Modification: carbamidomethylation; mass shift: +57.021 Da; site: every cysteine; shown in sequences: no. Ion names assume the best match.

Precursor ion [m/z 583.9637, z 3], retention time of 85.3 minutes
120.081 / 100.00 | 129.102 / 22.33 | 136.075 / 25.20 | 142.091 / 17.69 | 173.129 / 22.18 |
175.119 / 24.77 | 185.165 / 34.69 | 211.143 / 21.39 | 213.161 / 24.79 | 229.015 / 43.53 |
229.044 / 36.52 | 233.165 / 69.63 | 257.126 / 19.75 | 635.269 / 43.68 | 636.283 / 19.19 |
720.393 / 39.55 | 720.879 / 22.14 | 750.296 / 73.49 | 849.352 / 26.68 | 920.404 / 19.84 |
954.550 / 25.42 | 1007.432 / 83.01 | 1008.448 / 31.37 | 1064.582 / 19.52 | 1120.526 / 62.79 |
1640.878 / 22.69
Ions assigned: 175.119 [y1], 635.269 [y4], 750.296 [y5], 849.352 [y6], 920.404 [y7], 1007.432 [y8], 1120.526 [y9], 233.165 [a2], 120.081 [imm. F], 136.075 [imm. Y]
Top hit: LFQQILSAVDYCHR
How sure: 99%
Also possible: nothing close
Mods: only the fixed ones; Elemental formula: C78H120N22O22S; Monoisotopic mass: 1748.8668 Da; Precursor mass error: +1.4 ppm; Cleavages seen: 7 of 13; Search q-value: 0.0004

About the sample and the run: Organism(s): Homo sapiens. Sample conditions: material: frontal cortex; clinical group: Alzheimer's disease. Peptides were generated by digestion with trypsin. Tandem mass spectra were obtained on Orbitrap Eclipse by means of HCD fragmentation.